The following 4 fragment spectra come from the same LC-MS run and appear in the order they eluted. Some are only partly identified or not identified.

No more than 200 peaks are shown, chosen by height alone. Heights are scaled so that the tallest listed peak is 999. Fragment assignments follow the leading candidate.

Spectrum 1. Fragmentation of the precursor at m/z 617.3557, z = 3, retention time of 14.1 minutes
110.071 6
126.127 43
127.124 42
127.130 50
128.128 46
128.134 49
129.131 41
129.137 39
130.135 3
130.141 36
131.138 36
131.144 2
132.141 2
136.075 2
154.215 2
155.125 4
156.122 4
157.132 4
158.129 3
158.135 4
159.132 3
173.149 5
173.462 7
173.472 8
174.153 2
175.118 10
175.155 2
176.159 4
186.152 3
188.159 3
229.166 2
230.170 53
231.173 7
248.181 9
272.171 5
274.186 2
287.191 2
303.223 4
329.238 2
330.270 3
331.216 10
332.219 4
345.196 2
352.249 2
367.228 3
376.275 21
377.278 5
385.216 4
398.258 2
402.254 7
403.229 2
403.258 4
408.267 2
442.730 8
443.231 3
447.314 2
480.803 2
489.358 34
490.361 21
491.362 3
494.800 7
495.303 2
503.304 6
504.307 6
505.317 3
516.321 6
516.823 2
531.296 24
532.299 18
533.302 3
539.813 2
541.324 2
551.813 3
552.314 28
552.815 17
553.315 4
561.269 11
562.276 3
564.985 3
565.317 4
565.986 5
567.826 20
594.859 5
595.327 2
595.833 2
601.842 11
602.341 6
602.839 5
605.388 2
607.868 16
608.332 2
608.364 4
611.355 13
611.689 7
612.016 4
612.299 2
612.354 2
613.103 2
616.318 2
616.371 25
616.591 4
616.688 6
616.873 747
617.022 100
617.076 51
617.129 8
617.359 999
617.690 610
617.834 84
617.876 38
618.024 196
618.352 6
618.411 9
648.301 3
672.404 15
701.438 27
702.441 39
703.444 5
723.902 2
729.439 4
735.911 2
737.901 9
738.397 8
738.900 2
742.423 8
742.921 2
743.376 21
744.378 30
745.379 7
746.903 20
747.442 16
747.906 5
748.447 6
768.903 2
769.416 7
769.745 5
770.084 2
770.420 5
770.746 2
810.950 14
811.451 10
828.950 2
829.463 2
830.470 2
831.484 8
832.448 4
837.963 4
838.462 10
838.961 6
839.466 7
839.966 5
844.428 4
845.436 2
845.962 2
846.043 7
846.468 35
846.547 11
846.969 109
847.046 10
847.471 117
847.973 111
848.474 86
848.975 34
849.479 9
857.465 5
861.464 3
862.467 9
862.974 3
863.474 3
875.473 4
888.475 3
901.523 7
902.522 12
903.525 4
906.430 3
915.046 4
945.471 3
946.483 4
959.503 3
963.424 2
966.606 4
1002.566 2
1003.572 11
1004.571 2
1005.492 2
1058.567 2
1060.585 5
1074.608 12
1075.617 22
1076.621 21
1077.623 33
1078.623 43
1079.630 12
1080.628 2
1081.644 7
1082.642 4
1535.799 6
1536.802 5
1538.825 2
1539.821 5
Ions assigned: no assignments
Candidates: unassigned

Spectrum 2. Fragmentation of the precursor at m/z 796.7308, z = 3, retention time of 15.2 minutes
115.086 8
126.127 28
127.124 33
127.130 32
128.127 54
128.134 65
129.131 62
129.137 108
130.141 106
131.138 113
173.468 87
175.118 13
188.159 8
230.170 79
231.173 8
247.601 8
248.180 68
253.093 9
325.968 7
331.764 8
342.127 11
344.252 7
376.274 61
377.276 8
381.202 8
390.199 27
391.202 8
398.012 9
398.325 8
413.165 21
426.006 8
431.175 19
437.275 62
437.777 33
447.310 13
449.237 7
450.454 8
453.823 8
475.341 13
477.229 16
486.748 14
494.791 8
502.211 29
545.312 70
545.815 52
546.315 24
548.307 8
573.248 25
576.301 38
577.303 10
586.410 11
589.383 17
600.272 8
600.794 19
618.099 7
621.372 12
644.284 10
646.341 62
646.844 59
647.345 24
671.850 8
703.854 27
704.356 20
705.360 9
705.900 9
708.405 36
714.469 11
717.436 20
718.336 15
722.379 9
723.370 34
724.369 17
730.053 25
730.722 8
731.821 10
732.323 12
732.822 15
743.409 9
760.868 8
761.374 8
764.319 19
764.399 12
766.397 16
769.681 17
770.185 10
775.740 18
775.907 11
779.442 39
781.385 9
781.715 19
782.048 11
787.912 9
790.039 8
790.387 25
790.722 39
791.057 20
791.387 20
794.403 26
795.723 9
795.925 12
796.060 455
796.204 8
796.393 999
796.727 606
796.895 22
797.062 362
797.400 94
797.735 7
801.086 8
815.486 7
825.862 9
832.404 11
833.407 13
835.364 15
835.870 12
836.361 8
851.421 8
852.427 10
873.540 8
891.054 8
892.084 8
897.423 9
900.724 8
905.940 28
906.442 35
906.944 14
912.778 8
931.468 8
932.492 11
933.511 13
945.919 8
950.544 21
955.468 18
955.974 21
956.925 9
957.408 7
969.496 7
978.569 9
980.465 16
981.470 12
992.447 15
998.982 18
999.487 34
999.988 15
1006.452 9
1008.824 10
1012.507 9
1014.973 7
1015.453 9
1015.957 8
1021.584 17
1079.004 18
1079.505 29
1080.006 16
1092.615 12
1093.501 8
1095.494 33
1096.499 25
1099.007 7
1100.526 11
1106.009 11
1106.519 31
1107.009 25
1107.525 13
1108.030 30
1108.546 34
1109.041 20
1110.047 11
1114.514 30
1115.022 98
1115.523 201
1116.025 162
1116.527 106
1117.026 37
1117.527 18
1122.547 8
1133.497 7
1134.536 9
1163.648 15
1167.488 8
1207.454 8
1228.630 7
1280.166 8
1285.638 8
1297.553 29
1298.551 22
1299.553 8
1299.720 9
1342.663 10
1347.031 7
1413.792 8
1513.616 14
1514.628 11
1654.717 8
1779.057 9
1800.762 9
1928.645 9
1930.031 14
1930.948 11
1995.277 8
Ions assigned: y1 (376.274), y2 (475.341), y3 (589.383), y4 (717.436), y5 (873.540), y5²⁺ (437.275), y6²⁺ (494.791), y7²⁺ (545.312), y9²⁺ (646.341), y10²⁺ (703.854), y13²⁺ (832.404), y14²⁺ (905.940), y15²⁺ (955.468), y16²⁺ (998.982), b1 (390.199), b2 (477.229), b3 (576.301), b4 (723.370), b5 (794.403), b6 (851.421), b7 (980.465), b8 (1095.494), b10 (1297.553), b12 (1513.616), b13²⁺ (835.364), y14-NH3²⁺ (897.423), b6-H2O (833.407), a2 (449.237), a3 (548.307), prec-NH3³⁺ (790.387), prec³⁺ (796.060), intact tag (230.170), reporter (126.127), reporter (127.124), reporter (127.130), reporter (128.127), reporter (128.134), reporter (129.131), reporter (129.137), reporter (130.141), reporter (131.138), intact tag+i (231.173), y1+i (377.276), b1+i (391.202), y5²⁺+i (437.777), y7²⁺+i (545.815), y7²⁺+2i (546.315), b3+i (577.303), y9²⁺+i (646.844), y9²⁺+2i (647.345), y10²⁺+i (704.356), b4+i (724.369), prec-NH3³⁺+i (790.722), prec-NH3³⁺+2i (791.057), prec-NH3³⁺+3i (791.387), prec³⁺+i (796.393), prec³⁺+2i (796.727), prec³⁺+3i (797.062), b13²⁺+i (835.870), b6+i (852.427), y14²⁺+i (906.442), y14²⁺+2i (906.944), y15²⁺+i (955.974), b7+i (981.470), y16²⁺+i (999.487), y16²⁺+2i (999.988), b8+i (1096.499), b10+i (1298.551), b10+2i (1299.553), b12+i (1514.628)
Candidates: {"[TMT6plex]-C[Carbamidomethyl]SVFAGEDSDTDRQNVK[TMT6plex] via the M+2 peak": "99%"}

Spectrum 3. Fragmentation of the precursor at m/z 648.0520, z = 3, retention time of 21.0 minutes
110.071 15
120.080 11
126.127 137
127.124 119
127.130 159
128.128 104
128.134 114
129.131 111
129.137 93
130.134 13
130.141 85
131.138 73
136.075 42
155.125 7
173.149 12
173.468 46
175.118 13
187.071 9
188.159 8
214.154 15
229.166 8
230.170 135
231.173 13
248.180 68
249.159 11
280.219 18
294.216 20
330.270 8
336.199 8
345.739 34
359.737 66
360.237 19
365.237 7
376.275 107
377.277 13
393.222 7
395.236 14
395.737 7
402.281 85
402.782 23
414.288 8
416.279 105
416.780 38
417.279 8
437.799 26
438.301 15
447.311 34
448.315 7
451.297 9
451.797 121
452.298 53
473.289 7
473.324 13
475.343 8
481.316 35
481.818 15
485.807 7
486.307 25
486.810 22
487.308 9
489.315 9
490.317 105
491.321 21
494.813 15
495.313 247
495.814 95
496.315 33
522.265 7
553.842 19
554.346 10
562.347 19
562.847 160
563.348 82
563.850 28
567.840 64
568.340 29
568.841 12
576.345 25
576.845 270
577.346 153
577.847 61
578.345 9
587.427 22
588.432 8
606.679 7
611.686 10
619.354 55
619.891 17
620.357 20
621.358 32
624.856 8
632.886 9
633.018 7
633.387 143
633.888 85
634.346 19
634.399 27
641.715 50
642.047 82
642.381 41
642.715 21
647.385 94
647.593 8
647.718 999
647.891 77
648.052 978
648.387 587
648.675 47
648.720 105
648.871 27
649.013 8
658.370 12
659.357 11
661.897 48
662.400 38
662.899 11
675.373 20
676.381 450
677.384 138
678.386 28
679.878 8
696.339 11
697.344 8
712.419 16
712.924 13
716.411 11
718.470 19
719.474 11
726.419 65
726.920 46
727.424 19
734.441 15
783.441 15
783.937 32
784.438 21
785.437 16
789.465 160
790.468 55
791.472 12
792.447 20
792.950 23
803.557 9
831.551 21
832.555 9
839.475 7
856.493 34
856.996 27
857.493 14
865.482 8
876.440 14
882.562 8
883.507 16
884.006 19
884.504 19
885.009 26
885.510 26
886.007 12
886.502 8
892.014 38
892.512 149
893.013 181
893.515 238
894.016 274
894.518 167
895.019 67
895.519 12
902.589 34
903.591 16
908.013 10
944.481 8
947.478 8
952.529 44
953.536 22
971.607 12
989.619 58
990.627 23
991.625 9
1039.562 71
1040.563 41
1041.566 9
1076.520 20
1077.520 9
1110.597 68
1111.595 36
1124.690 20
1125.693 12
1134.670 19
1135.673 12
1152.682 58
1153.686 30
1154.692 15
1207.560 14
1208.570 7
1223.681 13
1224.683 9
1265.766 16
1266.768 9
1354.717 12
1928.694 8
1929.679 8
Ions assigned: y1 (376.275), y2 (490.317), y3 (619.354), y4 (676.381), y5 (789.465), y5²⁺ (395.236), y6 (952.529), y7 (1039.562), y8 (1110.597), y9 (1223.681), y10 (1354.717), b1 (587.427), b1²⁺ (294.216), b2 (718.470), b2²⁺ (359.737), b3 (831.551), b3²⁺ (416.279), b4 (902.589), b4²⁺ (451.797), b5 (989.619), b5²⁺ (495.313), b6 (1152.682), b6²⁺ (576.845), b7 (1265.766), b7²⁺ (633.387), b8²⁺ (661.897), b9²⁺ (726.419), b10²⁺ (783.441), y2-NH3 (473.289), y4-H2O (658.370), y4-NH3 (659.357), b5-H2O (971.607), b5-H2O²⁺ (486.307), b6-H2O (1134.670), b6-H2O²⁺ (567.840), a3 (803.557), a6 (1124.690), prec-H2O³⁺ (641.715), prec-NH3³⁺ (642.047), prec³⁺ (647.718), internal-GE (187.071), imm(Y) (136.075), intact tag (230.170), reporter (126.127), reporter (127.124), reporter (127.130), reporter (128.128), reporter (128.134), reporter (129.131), reporter (129.137), reporter (130.134), reporter (130.141), reporter (131.138), intact tag+i (231.173), b2²⁺+i (360.237), y1+i (377.277), y5²⁺+i (395.737), b3²⁺+i (416.780), b3²⁺+2i (417.279), b4²⁺+i (452.298), b5-H2O²⁺+i (486.810), b5-H2O²⁺+2i (487.308), y2+i (491.321), b5²⁺+i (495.814), b5²⁺+2i (496.315), b6-H2O²⁺+i (568.340), b6-H2O²⁺+2i (568.841), b6²⁺+i (577.346), b6²⁺+2i (577.847), b6²⁺+3i (578.345), b1+i (588.432), y3+i (620.357), b7²⁺+i (633.888), prec-NH3³⁺+i (642.381), prec-NH3³⁺+2i (642.715), prec³⁺+i (648.052), prec³⁺+2i (648.387), prec³⁺+3i (648.720), b8²⁺+i (662.400), b8²⁺+2i (662.899), y4+i (677.384), y4+2i (678.386), b2+i (719.474), b9²⁺+i (726.920), b9²⁺+2i (727.424), b10²⁺+i (783.937), b10²⁺+2i (784.438), y5+i (790.468), y5+2i (791.472), b3+i (832.555), b4+i (903.591), y6+i (953.536), b5+i (990.627), b5+2i (991.625), y7+i (1040.563), y7+2i (1041.566), y8+i (1111.595), a6+i (1125.693), b6-H2O+i (1135.673), b6+i (1153.686), b6+2i (1154.692), y9+i (1224.683), b7+i (1266.768)
Candidates: {"[TMT6plex]-K[TMT6plex]MIASYIGENK[TMT6plex] via the M+1 peak": "99%"}

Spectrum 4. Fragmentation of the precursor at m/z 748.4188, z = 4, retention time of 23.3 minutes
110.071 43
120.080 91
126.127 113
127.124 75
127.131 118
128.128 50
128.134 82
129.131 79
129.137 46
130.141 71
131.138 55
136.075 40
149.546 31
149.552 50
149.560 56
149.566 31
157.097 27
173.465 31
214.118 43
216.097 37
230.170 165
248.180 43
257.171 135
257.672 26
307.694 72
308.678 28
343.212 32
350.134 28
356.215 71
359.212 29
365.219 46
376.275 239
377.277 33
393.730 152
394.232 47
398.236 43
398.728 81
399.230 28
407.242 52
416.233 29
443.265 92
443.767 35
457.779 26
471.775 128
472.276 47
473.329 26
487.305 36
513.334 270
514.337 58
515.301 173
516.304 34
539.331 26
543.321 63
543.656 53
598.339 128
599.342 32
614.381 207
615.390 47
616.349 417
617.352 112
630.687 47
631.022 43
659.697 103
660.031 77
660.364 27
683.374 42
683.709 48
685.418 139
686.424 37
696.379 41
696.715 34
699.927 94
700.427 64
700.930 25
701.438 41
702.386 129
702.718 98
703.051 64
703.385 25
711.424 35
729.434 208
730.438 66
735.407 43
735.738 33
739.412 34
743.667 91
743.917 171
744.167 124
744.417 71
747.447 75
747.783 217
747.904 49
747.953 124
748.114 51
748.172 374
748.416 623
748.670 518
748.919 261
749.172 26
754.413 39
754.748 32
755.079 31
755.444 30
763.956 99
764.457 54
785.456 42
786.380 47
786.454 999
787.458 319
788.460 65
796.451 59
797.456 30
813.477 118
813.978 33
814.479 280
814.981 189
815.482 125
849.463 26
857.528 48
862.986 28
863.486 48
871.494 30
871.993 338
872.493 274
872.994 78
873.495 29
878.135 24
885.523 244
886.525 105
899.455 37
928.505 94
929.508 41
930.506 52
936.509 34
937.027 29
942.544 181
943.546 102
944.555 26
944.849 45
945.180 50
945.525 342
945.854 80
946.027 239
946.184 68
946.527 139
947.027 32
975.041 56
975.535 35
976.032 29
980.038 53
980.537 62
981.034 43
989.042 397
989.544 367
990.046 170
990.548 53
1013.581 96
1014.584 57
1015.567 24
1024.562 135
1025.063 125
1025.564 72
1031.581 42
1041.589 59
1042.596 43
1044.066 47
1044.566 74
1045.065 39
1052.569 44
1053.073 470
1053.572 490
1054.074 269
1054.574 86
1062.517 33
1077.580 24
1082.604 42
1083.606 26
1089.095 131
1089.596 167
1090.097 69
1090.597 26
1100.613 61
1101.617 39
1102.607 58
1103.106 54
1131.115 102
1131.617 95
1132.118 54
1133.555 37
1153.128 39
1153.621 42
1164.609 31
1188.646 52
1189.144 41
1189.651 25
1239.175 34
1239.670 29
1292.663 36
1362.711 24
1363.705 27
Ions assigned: y1 (376.275), y2 (513.334), y2²⁺ (257.171), y3 (614.381), y3²⁺ (307.694), y4 (685.418), y4²⁺ (343.212), y5 (813.477), y5²⁺ (407.242), y6 (928.505), y7 (1041.589), y8²⁺ (699.927), y9²⁺ (763.956), y10²⁺ (814.479), y10³⁺ (543.321), y11²⁺ (871.993), y12²⁺ (945.525), y12³⁺ (630.687), y13²⁺ (989.042), y13³⁺ (659.697), y14²⁺ (1024.562), y14³⁺ (683.374), y15²⁺ (1053.073), y15³⁺ (702.386), y16²⁺ (1102.607), y16³⁺ (735.407), y17²⁺ (1131.115), y17³⁺ (754.413), b1 (359.212), b2 (416.233), b3 (515.301), b4 (616.349), b5 (729.434), b6 (786.454), b7 (885.523), b8 (942.544), b9 (1013.581), b10 (1100.613), b12 (1362.711), b15²⁺ (975.041), b16²⁺ (1031.581), b17²⁺ (1089.095), b18²⁺ (1153.128), b19²⁺ (1188.646), b20²⁺ (1239.175), y5-NH3 (796.451), y5-H2O²⁺ (398.236), y5-NH3²⁺ (398.728), y9-NH3²⁺ (755.444), y11-H2O²⁺ (862.986), y11-NH3²⁺ (863.486), y13-H2O²⁺ (980.038), y15-H2O²⁺ (1044.066), y15-NH3²⁺ (1044.566), b4-H2O (598.339), b5-H2O (711.424), b10-H2O (1082.604), a3 (487.305), a5 (701.438), a7 (857.528), prec-H2O⁴⁺ (743.667), prec-NH3⁴⁺ (743.917), prec⁴⁺ (748.172), internal-GV (157.097), internal-GVG (214.118), internal-GAS (216.097), internal-SFD (350.134), imm(H) (110.071), imm(F) (120.080), intact tag (230.170), reporter (126.127), reporter (127.124), reporter (127.131), reporter (128.128), reporter (128.134), reporter (129.131), reporter (129.137), reporter (130.141), reporter (131.138), y2²⁺+i (257.672), y1+i (377.277), y5-NH3²⁺+i (399.230), y2+i (514.337), b3+i (516.304), y10³⁺+i (543.656), b4-H2O+i (599.342), y3+i (615.390), b4+i (617.352), y12³⁺+i (631.022), y13³⁺+i (660.031), y13³⁺+2i (660.364), y14³⁺+i (683.709), y4+i (686.424), y8²⁺+i (700.427), y8²⁺+2i (700.930), y15³⁺+i (702.718), y15³⁺+2i (703.051), y15³⁺+3i (703.385), b5+i (730.438), y16³⁺+i (735.738), prec-NH3⁴⁺+i (744.167), prec-NH3⁴⁺+2i (744.417), y17³⁺+i (754.748), y17³⁺+2i (755.079), y9²⁺+i (764.457), b6+i (787.458), b6+2i (788.460), y5-NH3+i (797.456), y10²⁺+i (814.981), y10²⁺+2i (815.482), y11²⁺+i (872.493), y11²⁺+2i (872.994), y11²⁺+3i (873.495), b7+i (886.525), y6+i (929.508), b8+i (943.546), b8+2i (944.555), y12²⁺+i (946.027), y12²⁺+2i (946.527), y12²⁺+3i (947.027), b15²⁺+i (975.535), b15²⁺+2i (976.032), y13-H2O²⁺+i (980.537), y13-H2O²⁺+2i (981.034), y13²⁺+i (989.544), y13²⁺+2i (990.046), y13²⁺+3i (990.548), b9+i (1014.584), y14²⁺+i (1025.063), y14²⁺+2i (1025.564), y7+i (1042.596), y15-NH3²⁺+i (1045.065), y15²⁺+i (1053.572), y15²⁺+2i (1054.074), y15²⁺+3i (1054.574), b10-H2O+i (1083.606), b17²⁺+i (1089.596), b17²⁺+2i (1090.097), b17²⁺+3i (1090.597), b10+i (1101.617), y16²⁺+i (1103.106), y17²⁺+i (1131.617), y17²⁺+2i (1132.118), b18²⁺+i (1153.621), b19²⁺+i (1189.144), b19²⁺+2i (1189.651), b20²⁺+i (1239.670), b12+i (1363.705)
Candidates: {"[TMT6plex]-EGVTLGVGASFDTQK[TMT6plex]LDQATHK[TMT6plex] via the M+1 peak": "99%"}

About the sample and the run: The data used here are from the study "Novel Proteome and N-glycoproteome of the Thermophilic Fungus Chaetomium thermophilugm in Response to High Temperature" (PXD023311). Derived from Thermochaetoides thermophila. Experimental condition: strain: CGMCC 3.17990; material: mycelium; medium: CCM medium; time: 3 days growth; temperature: 30, 50 and 55 °C mixed in one TMT set; fraction: 7. Cleaved with trypsin. MS/MS on Q Exactive Plus, fragmentation by HCD.